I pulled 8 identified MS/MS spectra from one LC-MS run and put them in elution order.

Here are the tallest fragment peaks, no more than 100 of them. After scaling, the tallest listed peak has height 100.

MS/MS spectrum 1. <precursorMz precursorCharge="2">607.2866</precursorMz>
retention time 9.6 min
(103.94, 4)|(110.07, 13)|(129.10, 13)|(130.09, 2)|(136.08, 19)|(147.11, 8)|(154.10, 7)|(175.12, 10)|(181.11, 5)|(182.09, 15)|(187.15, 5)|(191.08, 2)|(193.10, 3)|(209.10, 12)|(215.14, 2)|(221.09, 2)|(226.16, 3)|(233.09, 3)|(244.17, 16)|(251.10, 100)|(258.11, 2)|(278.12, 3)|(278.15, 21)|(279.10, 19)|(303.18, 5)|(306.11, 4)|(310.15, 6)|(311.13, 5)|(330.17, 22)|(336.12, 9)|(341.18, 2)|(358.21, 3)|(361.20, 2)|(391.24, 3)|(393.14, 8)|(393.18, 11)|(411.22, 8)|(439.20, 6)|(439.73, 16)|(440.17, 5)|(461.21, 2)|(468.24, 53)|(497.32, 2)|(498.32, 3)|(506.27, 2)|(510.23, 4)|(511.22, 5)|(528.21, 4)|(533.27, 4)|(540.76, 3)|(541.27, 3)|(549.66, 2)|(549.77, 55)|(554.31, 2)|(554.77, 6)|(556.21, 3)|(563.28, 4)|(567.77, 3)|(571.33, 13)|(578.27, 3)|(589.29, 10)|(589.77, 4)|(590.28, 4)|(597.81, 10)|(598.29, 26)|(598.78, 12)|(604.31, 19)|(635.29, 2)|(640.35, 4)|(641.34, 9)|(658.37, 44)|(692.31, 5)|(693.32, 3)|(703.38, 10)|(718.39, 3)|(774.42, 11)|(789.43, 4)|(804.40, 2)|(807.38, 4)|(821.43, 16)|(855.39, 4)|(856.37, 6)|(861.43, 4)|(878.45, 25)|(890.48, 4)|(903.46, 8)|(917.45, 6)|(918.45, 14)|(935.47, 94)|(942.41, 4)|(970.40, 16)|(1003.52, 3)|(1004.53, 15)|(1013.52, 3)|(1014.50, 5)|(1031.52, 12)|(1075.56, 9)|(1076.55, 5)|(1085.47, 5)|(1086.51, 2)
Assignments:
129.10	y1-H2O
130.09	y1-NH3
136.08	Y immonium
147.11	y1
193.10	internal-YG-CO
221.09	internal-YG
226.16	y2-H2O
244.17	y2
251.10	a2
278.12	internal-YGG
279.10	b2
336.12	b3
341.18	y3-NH3
358.21	y3
393.14	b4
411.22	y7 2+
439.73	y8 2+
468.24	y9 2+
528.21	a5
540.76	y10-H2O 2+
541.27	y10-H2O 2+ M+1
549.77	y10 2+
554.31	y5-NH3
556.21	b5
571.33	y5
640.35	y6-H2O
641.34	y6-NH3
658.37	y6
804.40	y7-NH3
821.43	y7
856.37	b8
861.43	y8-NH3
878.45	y8
918.45	y9-NH3
935.47	y9
942.41	a9
970.40	b9
Peptide call: DYGGYSGRNPK
Confidence in the match: 99%
Intensity explained: 60%
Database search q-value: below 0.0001
Residues whose order the peaks leave open: G7-R8

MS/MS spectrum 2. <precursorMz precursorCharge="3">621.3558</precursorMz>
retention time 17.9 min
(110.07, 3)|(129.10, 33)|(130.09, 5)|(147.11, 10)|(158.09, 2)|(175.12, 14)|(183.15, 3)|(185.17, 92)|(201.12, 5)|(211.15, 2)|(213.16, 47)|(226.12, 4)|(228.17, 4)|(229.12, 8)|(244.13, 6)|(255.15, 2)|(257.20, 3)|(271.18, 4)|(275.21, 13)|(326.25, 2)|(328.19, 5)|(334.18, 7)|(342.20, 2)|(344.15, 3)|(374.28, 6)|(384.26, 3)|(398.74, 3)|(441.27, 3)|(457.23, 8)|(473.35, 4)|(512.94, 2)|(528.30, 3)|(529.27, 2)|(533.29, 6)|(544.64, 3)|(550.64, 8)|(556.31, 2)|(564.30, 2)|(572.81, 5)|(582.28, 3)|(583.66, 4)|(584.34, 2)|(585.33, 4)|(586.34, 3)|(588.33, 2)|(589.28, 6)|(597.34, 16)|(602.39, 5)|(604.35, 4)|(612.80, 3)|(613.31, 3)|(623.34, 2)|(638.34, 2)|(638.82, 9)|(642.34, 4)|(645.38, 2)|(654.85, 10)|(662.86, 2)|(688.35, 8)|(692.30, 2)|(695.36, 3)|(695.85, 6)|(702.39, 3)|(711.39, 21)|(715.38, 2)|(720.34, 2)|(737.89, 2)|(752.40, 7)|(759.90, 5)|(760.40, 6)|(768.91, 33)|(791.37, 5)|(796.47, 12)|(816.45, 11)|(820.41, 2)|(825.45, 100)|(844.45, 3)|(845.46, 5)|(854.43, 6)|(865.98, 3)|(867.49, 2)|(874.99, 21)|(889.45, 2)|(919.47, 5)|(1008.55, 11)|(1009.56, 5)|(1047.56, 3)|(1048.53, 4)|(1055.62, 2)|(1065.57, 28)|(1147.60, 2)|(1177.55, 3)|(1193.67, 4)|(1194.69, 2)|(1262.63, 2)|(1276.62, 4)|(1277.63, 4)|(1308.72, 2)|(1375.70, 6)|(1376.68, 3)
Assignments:
110.07	H immonium
129.10	y1-H2O
130.09	y1-NH3
147.11	y1
185.17	a2
201.12	internal-LD-CO
213.16	b2
228.17	internal-VK
229.12	internal-LD
244.13	internal-DK
257.20	y2-H2O
275.21	y2
326.25	b3
328.19	internal-VLD
342.20	internal-LDL
344.15	internal-DLD
374.28	y3
398.74	y7 2+
441.27	b4
457.23	internal-LDLD
473.35	y4
512.94	y14 3+
533.29	y10 2+
550.64	y15 3+
583.66	y16 3+
588.33	y11-H2O 2+
597.34	y11 2+
602.39	y5
654.85	y12 2+
695.36	b13 2+
702.39	y13-H2O 2+
711.39	y13 2+
759.90	y14-H2O 2+
760.40	y14-NH3 2+
768.91	y14 2+
796.47	y7
816.45	y15-H2O 2+
825.45	y15 2+
865.98	y16-H2O 2+
874.99	y16 2+
1008.55	y9
1047.56	y10-H2O
1065.57	y10
1193.67	y11
Peptide call: IVLDLDKGPDGHEVVKK
Confidence in the match: 99%
Intensity explained: 74%
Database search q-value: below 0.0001
Residues whose order the peaks leave open: P9-D10, G11-H12

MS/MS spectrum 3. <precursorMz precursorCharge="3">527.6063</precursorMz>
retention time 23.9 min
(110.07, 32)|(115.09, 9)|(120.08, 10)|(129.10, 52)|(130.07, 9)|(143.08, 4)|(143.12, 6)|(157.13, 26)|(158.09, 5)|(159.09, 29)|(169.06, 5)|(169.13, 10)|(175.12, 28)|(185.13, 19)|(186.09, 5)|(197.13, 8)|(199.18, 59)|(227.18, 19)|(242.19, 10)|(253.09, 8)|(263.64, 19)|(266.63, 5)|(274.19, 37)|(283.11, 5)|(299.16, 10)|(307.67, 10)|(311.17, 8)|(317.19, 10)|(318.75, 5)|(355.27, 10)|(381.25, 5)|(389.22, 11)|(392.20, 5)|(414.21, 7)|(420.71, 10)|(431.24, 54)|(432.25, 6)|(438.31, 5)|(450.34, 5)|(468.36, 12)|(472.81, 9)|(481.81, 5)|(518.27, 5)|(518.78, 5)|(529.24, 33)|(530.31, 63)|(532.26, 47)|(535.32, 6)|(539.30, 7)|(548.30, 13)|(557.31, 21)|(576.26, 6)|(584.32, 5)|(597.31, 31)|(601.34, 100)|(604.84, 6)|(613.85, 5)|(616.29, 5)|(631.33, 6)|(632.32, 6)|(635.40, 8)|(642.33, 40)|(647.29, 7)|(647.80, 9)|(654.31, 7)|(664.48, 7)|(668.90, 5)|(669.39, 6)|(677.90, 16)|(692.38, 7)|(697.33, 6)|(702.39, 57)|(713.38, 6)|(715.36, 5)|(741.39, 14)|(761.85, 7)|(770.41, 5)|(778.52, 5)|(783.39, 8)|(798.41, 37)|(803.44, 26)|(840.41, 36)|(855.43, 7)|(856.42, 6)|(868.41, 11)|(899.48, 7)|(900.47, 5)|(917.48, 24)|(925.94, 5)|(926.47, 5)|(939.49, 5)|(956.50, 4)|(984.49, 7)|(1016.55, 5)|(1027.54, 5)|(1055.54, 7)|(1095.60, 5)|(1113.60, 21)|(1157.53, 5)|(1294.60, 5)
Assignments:
110.07	H immonium
115.09	a2
143.08	b2
158.09	y1-NH3
159.09	W immonium
175.12	y1
263.64	y4 2+
274.19	y2
299.16	y5 2+
389.22	y3
392.20	y6 2+
414.21	b4
420.71	y7 2+
518.27	y9-NH3 2+
529.24	b5
597.31	y5
642.33	b6
654.31	b12 2+
741.39	b7
783.39	y6
798.41	b8
840.41	y7
939.49	y8
956.50	a9
984.49	b9
1027.54	a10
1055.54	b10
Peptide call: AARDDIVGWAHDVR
Confidence in the match: 99%
Intensity explained: 31%
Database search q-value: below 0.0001
Residues whose order the peaks leave open: R3-D4
Apparently also in the isolation window: IIKLPVNTTAVNAAR [z=3] - b2 227.18, y3 317.19, b3 355.27, y4 431.24, b4 468.36, y5 530.31, y6 601.34, b6 664.48, y7 702.39, b7 778.52, y8 803.44, y9 917.48, y10 1016.55, y11 1113.60

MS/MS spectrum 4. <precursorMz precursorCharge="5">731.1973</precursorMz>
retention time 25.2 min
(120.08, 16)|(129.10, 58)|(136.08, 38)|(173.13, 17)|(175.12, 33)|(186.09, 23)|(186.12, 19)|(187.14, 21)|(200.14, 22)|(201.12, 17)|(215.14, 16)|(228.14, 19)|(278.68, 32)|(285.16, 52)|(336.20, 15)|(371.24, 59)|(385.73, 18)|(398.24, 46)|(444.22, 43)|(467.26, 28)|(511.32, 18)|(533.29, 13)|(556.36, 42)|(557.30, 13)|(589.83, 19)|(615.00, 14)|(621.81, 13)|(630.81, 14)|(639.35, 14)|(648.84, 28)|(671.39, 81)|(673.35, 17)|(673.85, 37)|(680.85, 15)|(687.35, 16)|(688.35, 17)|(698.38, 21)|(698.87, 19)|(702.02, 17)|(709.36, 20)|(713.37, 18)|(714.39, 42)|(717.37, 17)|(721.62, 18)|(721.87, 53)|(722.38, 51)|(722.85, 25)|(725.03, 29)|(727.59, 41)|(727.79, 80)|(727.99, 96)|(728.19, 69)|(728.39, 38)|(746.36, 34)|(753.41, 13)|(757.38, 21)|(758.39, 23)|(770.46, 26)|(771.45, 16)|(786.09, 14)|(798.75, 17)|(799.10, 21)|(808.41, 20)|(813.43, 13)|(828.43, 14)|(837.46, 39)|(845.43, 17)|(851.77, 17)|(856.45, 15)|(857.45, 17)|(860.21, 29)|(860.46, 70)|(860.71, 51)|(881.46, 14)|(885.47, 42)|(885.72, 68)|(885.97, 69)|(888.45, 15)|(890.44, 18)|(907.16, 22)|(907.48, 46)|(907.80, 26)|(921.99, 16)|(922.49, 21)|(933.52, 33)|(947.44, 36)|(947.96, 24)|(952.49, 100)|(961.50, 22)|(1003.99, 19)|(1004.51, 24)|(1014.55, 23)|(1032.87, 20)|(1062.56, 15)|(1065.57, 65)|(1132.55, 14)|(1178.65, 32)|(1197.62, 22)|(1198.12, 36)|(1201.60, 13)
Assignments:
120.08	F immonium
136.08	Y immonium
175.12	y1
186.12	y3 2+
187.14	a2
215.14	b2
278.68	y5 2+
336.20	y6 2+
371.24	y3
385.73	y7 2+
467.26	y8 2+
556.36	y5
615.00	b16 3+
648.84	y11 2+
671.39	y6
698.38	y12 2+
727.59	precursor-H2O 5+
727.79	precursor-NH3 5+
727.99	precursor-NH3 5+ M+1
728.19	precursor-NH3 5+ M+2
728.39	precursor-NH3 5+ M+3
770.46	y7
786.09	b21 3+
813.43	y21 3+
921.99	b16 2+
922.49	b16 2+ M+1
933.52	y8
961.50	b25 3+
1014.55	b18 2+
1032.87	b27 3+
1062.56	y9
1178.65	b21 2+
1197.62	b11-NH3
Peptide call: LTEVRKDGTVDIFRPDGKTQVSFEYVDGKPVR
Confidence in the match: 90%
Intensity explained: 36%
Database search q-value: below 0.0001
Residues whose order the peaks leave open: L1-T2, E3-D11, I12-D16, G17-K18, T19-Q20, S22-F23, G28-K29, P30-V31

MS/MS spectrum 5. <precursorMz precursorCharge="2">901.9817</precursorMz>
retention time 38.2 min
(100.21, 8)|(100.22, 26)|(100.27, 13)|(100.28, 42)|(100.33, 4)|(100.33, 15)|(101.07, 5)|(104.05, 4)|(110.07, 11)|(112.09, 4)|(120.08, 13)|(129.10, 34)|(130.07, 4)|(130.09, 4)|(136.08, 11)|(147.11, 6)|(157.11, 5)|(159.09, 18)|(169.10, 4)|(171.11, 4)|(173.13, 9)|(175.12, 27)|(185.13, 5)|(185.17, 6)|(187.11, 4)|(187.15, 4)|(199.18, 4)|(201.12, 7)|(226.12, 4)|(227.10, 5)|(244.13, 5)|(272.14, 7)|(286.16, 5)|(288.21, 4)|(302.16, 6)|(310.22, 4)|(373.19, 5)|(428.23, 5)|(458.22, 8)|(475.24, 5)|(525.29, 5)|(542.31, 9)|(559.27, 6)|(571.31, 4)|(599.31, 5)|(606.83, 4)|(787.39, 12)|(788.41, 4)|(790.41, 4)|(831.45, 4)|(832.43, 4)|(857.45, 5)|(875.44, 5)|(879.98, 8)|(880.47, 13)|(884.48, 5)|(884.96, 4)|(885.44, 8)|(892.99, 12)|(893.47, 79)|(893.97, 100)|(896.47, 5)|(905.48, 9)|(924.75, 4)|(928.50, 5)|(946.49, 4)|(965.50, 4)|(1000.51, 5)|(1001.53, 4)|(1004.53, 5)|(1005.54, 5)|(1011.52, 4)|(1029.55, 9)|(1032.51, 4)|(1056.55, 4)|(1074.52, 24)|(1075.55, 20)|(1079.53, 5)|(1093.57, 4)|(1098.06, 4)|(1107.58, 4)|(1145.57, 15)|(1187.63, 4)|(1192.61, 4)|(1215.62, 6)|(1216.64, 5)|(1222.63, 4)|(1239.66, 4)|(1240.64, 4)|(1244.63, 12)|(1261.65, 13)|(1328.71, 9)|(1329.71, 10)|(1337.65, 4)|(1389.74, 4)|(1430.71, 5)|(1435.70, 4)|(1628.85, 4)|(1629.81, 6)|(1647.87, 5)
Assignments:
101.07	Q immonium
112.09	R-NH3 immonium
120.08	F immonium
157.11	y1-H2O
159.09	W immonium
175.12	y1
272.14	y2-NH3
458.22	y3-NH3
475.24	y3
525.29	b5-NH3
542.31	b5
571.31	y4-NH3
599.31	b11-H2O 2+
857.45	b8
875.44	y6
892.99	precursor-H2O 2+
893.47	precursor-NH3 2+
893.97	precursor-NH3 2+ M+1
928.50	b9
946.49	y7
1011.52	b10-H2O
1029.55	b10
1075.55	y8-H2O
1093.57	y8
1187.63	a11
1215.62	b11
1244.63	y10-NH3
1261.65	y10
1328.71	b12
1329.71	b12 M+1
1628.85	b14
1629.81	y14-NH3
Peptide call: RGSIQPAFATWLWNR
Confidence in the match: 99%
Intensity explained: 47%
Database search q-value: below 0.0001
Residues whose order the peaks leave open: R1-Q5, P6-A7, W13-N14

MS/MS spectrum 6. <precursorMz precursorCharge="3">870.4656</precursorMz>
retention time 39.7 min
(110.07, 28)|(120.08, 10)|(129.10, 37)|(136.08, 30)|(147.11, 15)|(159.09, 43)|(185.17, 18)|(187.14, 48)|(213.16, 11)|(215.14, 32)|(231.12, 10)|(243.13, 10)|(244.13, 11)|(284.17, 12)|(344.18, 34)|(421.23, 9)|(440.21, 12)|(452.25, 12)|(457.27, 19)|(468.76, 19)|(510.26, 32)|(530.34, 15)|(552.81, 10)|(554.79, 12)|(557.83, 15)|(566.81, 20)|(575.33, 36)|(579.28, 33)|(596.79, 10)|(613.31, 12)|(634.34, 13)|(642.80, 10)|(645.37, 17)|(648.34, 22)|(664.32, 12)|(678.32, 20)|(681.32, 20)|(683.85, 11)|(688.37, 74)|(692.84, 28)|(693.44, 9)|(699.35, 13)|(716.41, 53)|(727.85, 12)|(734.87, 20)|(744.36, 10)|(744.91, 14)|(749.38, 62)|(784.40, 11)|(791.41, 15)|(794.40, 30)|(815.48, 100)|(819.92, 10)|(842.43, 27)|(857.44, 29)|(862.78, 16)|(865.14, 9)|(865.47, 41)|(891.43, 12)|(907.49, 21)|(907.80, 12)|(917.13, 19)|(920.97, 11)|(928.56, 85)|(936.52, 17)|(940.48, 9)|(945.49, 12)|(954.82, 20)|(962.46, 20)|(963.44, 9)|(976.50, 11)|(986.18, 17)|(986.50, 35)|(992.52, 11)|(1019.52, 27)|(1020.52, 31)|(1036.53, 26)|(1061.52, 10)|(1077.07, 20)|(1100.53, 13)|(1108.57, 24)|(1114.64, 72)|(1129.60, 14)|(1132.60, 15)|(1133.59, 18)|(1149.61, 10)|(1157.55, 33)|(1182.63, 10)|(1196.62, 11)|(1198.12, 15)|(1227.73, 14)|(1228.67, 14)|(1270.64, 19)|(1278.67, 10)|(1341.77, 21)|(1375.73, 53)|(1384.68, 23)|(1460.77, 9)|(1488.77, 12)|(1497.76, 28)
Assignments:
110.07	H immonium
129.10	y1-H2O
136.08	Y immonium
147.11	y1
187.14	a2
215.14	b2
284.17	y2
344.18	b3
421.23	y3
457.27	b4
510.26	y8-NH3 2+
566.81	y9-NH3 2+
681.32	y5
794.40	y6
907.49	y7
920.97	y15 2+
976.50	y16-NH3 2+
1020.52	y17 2+
1036.53	y8
1077.07	y18 2+
1132.60	y9-NH3
1133.59	y19 2+
1149.61	y9
1198.12	y20 2+
1460.77	b13
Peptide call: TLELLAQKLGDYDIEILEMHHK
Confidence in the match: 99%
Intensity explained: 25%
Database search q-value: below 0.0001
Residues whose order the peaks leave open: T1-L2, A6-Q7, K8-D13, E18-M19
Apparently also in the isolation window: IVDKHPDVDIYVAAVDERLNEHGYILPGLGDAGDKIFGTK [z=5] - b2 213.16, y4 452.25, y9 936.52, b9 1019.52, y11 1108.57, y13 1278.67, y14 1375.73

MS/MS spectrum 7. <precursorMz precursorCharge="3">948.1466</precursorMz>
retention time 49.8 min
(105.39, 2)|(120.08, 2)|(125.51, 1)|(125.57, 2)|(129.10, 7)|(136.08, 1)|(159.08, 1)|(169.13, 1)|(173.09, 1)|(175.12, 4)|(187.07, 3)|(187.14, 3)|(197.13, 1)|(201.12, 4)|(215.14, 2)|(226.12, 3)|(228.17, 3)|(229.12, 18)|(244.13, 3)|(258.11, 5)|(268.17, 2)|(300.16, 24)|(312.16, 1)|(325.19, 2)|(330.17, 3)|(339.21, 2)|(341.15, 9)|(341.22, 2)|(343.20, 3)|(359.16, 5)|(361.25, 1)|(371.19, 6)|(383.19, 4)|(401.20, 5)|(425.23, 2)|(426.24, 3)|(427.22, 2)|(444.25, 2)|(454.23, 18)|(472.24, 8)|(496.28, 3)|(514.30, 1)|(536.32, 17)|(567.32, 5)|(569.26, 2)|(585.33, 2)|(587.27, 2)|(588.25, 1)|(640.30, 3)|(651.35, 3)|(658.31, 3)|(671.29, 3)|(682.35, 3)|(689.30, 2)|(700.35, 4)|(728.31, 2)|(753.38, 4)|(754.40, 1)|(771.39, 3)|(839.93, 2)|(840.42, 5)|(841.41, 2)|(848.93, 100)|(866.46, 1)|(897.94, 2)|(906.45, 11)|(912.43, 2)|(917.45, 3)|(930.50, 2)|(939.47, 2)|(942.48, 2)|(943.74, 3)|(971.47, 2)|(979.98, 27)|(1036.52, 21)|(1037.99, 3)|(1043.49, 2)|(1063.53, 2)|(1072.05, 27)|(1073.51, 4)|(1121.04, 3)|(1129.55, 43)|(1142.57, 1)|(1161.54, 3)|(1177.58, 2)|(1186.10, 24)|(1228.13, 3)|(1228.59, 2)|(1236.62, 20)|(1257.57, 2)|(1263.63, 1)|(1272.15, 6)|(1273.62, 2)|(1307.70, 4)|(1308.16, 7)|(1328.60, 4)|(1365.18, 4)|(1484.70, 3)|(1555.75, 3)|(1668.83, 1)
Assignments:
120.08	F immonium
136.08	Y immonium
159.08	internal-DA-CO
173.09	internal-AT
175.12	y1
187.07	internal-DA
187.14	internal-TL-CO
197.13	internal-TL-H2O
201.12	a2
215.14	internal-TL
226.12	internal-AAT-H2O
229.12	b2
244.13	internal-AAT
258.11	internal-DAA
300.16	b3
312.16	internal-TLD-H2O
330.17	internal-TLD
343.20	a4
359.16	internal-DAAT
371.19	b4
401.20	internal-ATLD
444.25	a5
454.23	b5-H2O
472.24	b5
536.32	y4
567.32	b6-H2O
585.33	b6
651.35	y5
682.35	b7-H2O
700.35	b7
753.38	b8-H2O
771.39	b8
839.93	y13-H2O 2+
840.42	y13-NH3 2+
848.93	y13 2+
866.46	b9-H2O
897.94	y14-NH3 2+
906.45	y14 2+
917.45	y7
971.47	y15-NH3 2+
979.98	y15 2+
1036.52	y16 2+
1063.53	y17-NH3 2+
1072.05	y17 2+
1121.04	y18-NH3 2+
1129.55	y18 2+
1177.58	y19-NH3 2+
1186.10	y19 2+
1236.62	y20 2+
1263.63	y21-NH3 2+
1272.15	y21 2+
1365.18	y23 2+
Peptide call: IDAATLDALFDPSYYLRHEDTIFR
Confidence in the match: 99%
Intensity explained: 79%
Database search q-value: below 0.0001
Residues whose order the peaks leave open: P12-R17, H18-E19, T21-F23

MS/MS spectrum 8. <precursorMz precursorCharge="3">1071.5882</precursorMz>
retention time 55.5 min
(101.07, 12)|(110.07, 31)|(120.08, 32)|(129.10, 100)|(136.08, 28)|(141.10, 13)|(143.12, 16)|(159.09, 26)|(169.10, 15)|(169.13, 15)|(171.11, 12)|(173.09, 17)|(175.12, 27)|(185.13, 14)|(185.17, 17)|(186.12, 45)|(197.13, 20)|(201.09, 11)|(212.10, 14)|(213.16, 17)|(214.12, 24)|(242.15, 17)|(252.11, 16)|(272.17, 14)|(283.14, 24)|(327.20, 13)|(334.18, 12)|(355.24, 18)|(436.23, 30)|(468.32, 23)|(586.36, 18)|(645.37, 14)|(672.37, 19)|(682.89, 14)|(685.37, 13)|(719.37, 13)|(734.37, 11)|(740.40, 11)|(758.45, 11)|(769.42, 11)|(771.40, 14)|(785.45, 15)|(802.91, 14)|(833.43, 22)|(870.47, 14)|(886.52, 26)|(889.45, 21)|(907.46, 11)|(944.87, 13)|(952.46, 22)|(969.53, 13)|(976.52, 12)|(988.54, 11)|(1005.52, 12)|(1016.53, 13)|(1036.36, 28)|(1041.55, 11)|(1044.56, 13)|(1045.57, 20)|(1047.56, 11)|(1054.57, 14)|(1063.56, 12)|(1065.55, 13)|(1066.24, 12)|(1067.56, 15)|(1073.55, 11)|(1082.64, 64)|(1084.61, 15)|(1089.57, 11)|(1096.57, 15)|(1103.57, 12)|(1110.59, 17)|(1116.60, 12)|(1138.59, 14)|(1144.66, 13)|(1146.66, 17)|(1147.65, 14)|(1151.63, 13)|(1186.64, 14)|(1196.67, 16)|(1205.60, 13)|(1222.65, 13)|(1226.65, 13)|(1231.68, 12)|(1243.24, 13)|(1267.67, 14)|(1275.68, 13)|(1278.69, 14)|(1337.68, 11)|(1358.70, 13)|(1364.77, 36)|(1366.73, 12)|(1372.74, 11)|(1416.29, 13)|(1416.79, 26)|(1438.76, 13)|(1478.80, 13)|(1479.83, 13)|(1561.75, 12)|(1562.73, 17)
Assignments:
101.07	Q immonium
120.08	F immonium
136.08	Y immonium
175.12	y1
334.18	b3
645.37	y6
682.89	y14 2+
758.45	y7
886.52	y9
1082.64	y11
1151.63	y24 2+
1196.67	y12
1364.77	y14
1366.73	b13
1478.80	y15
Peptide call: YGLVSFPFAIDGVAVVVNPANPVGALTAAQVR
Confidence in the match: 90%
Intensity explained: 19%
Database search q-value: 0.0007
Residues whose order the peaks leave open: Y1-L3, V4-F8, A9-V13, A14-V17, P19-A20, P22-V23, G24-A25, T27-V31
Apparently also in the isolation window: AAVILISDGEANVGMDPVTAAK [z=2] - b3 242.15, b4 355.24, b5 468.32, y6 586.36, y9 889.45, b10 969.53

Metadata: The study covers Nitratidesulfovibrio vulgaris str. Hildenborough and Methanococcus maripaludis S2. Sample details: material: whole cells; medium: CCMA medium, anaerobic, 37 °C; time: stationary phase. The proteins underwent trypsin digestion. Tandem mass spectra were obtained on Orbitrap Exploris 480 by means of HCD fragmentation.